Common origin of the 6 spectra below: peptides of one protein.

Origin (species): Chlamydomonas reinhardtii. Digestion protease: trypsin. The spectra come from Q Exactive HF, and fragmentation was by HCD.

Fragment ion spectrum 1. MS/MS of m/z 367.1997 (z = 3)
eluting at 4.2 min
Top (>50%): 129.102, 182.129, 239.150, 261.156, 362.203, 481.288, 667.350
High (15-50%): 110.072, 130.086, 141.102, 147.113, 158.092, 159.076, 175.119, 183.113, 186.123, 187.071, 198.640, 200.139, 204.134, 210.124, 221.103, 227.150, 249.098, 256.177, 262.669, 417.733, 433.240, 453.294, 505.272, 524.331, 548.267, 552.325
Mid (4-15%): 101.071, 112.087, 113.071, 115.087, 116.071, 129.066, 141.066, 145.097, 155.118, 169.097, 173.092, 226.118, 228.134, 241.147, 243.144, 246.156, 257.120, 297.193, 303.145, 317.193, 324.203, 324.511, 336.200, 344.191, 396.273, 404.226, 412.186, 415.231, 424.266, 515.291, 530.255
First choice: VRPAGADATGGK
Match confidence: high
Annotation: y1 147.113, y2 204.134, y3 261.156, y4 362.203, y5 433.240, y6 548.267, b2 256.177, b4 424.266, b5 481.288, b5++ 241.147, b6 552.325, b7 667.350, y1-H2O 129.102, y1-NH3 130.086, y2-H2O 186.123, y3-H2O 243.144, y4-H2O 344.191, y4-NH3++ 173.092, y5-H2O 415.231, y6-H2O 530.255, b2-NH3 239.150, b3-NH3 336.200, a4 396.273, a5 453.294, a6 524.331, int AG-CO 101.071, int AG 129.066, int TG-H2O 141.066, int PA-CO 141.102, int TG 159.076, int PA 169.097, int AD 187.071, int PAG 226.118, int PAGAD 412.186, imm. R-NH3 112.087

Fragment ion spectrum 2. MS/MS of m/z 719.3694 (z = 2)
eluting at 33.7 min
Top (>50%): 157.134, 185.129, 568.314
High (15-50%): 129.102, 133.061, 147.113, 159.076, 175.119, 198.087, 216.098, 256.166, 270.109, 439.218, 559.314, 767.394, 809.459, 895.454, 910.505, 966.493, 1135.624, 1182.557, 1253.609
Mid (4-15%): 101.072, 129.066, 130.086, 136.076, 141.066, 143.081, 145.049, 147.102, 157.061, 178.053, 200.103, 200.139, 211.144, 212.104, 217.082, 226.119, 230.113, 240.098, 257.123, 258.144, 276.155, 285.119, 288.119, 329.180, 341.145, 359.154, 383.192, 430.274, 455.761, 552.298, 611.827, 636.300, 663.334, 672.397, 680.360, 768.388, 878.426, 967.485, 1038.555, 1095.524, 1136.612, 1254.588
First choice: LAASEAQSQLYEK
Match confidence: high
Annotation: y1 147.113, y2 276.155, y3 439.218, y4 552.298, y5 680.360, y6 767.394, y7 895.454, y8 966.493, y9 1095.524, y10 1182.557, y11 1253.609, b2 185.129, b3 256.166, y1-H2O 129.102, y1-NH3 130.086, y2-H2O 258.144, y5-NH3 663.334, y7-NH3 878.426, a2 157.134, int AS-H2O 141.066, int AA 143.081, int AS 159.076, int QS-H2O 198.087, int AQ 200.103, int AAS-H2O 212.104, int QS 216.098, int SE 217.082, int AAS 230.113, int ASE-H2O 270.109, int ASE 288.119, int SQL 329.180, int AASE 359.154, imm. Q 101.072, imm. Y 136.076

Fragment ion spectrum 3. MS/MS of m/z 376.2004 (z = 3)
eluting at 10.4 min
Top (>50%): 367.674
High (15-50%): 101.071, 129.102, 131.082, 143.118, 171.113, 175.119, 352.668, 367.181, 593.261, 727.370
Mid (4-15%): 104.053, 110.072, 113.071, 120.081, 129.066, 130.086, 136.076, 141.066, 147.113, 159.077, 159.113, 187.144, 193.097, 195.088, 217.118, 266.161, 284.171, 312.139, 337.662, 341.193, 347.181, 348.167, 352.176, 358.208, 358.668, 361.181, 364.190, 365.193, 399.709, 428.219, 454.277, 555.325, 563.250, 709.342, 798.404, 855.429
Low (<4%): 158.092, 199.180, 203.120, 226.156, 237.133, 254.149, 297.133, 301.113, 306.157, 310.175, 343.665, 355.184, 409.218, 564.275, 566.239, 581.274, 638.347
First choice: GTLGAGDTLGHK
Match confidence: high
Annotation: y1 147.113, y2 284.171, y3 341.193, y4 454.277, y5 555.325, y7 727.370, y7++ 364.190, y8 798.404, y8++ 399.709, y9 855.429, y9++ 428.219, b2 159.077, y1-H2O 129.102, y1-NH3 130.086, y2-H2O 266.161, y7-H2O++ 355.184, b2-H2O 141.066, b3-H2O 254.149, a2 131.082, int GAGD 301.113, int TLGH 409.218, imm. H 110.072

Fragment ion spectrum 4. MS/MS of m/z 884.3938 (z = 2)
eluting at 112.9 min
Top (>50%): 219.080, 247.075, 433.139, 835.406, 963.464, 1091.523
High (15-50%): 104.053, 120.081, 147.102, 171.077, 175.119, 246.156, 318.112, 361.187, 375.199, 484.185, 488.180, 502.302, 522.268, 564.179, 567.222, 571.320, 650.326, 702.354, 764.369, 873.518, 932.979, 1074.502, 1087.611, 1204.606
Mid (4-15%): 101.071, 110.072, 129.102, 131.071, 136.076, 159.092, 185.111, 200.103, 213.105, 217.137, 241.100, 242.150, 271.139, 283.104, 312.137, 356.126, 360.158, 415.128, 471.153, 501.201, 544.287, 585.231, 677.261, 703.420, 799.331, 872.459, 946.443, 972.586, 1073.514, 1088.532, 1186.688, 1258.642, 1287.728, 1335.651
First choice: DMADMIQQANGAFEAR
Match confidence: high
Annotation: y1 175.119, y2 246.156, y3 375.199, y4 522.268, y6 650.326, y7 764.369, y8 835.406, y9 963.464, y10 1091.523, y11 1204.606, y12 1335.651, b2 247.075, b3 318.112, b4 433.139, b5 564.179, b6 677.261, y9-NH3 946.443, y10-H2O 1073.514, y10-NH3 1074.502, b4-H2O 415.128, a2 219.080, int QA 200.103, int IQ 242.150, int DMI 360.158, imm. Q 101.071, imm. M 104.053, imm. F 120.081

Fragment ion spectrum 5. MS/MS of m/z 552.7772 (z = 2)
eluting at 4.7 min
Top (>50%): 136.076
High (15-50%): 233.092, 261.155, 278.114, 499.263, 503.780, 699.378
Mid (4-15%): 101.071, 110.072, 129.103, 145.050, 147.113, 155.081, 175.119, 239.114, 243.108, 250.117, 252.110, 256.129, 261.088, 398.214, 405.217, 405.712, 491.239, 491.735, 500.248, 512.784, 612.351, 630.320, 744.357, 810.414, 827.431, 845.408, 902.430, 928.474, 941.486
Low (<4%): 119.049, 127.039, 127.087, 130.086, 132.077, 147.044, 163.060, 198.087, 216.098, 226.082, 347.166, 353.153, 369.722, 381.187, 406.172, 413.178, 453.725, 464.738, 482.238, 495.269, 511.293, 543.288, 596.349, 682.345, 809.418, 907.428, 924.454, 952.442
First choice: YNQSITHNK
Match confidence: high
Annotation: y1 147.113, y2 261.155, y3 398.214, y4 499.263, y5 612.351, y6 699.378, y7 827.431, y8 941.486, b2 278.114, b3 406.172, y1-H2O 129.103, y1-NH3 130.086, y3-NH3 381.187, y4-NH3 482.238, y7-NH3 810.414, y7-H2O++ 405.217, y7-NH3++ 405.712, y8-NH3 924.454, b2-NH3 261.088, a2 250.117, int QS-H2O 198.087, int QS 216.098, int TH 239.114, int NQ 243.108, int HN 252.110, imm. Q 101.071, imm. H 110.072, imm. Y 136.076

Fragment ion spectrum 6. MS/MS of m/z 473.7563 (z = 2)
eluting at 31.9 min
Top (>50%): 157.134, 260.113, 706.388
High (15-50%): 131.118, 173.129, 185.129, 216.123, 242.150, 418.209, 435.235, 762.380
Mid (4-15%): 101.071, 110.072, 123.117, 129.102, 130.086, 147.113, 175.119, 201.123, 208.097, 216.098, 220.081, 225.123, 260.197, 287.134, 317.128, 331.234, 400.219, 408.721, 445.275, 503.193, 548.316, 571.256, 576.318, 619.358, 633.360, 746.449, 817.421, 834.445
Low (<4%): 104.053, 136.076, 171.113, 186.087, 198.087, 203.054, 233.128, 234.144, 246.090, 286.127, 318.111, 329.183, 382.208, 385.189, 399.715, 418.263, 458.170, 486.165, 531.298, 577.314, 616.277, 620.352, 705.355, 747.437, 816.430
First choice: AIGEMNALK
Match confidence: high
Annotation: y1 147.113, y2 260.197, y3 331.234, y4 445.275, y5 576.318, y6 705.355, y7 762.380, b2 185.129, b3 242.150, b6 616.277, y1-H2O 129.102, y1-NH3 130.086, a2 157.134, int MNA 317.128, int GEM 318.111, imm. M 104.053
Another precursor seems to contribute: IQSALPYR, charge 2, m/z 474.27; its peaks: y1 175.119, b3 329.183, b4 400.219, y3 435.235, y4 548.316, y5 619.358, y6 706.388, y7 834.445

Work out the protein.
Outer dynein arm protein 1 (ODA1, A8JF70).

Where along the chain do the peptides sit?
GTLGAGDTLGHK (19-30), YNQSITHNK (146-154), DMADMIQQANGAFEAR (187-202), AIGEMNALK (205-213), LAASEAQSQLYEK (382-394), VRPAGADATGGK (534-545).

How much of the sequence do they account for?
71 out of 552 residues (13%).